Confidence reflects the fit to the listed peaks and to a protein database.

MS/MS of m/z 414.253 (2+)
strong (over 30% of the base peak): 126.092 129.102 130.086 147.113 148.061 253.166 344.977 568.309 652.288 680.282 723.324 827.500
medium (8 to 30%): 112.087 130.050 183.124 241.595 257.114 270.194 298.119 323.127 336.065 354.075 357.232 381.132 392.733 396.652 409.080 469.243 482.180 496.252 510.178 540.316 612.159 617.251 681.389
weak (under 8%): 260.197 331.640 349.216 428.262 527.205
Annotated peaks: none
Possible sequences: unassigned

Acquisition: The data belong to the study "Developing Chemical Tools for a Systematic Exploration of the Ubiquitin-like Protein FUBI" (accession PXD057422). Sample origin: Homo sapiens. Conditions of this sample: strain: HEK293T; material: cell lysate pulldown; extract: neutravidin affinity pulldown. The digestion used trypsin. Instrument for these spectra: Orbitrap Exploris 480. Fragment peaks have been charge-reduced to 1+ wherever their charge could be determined.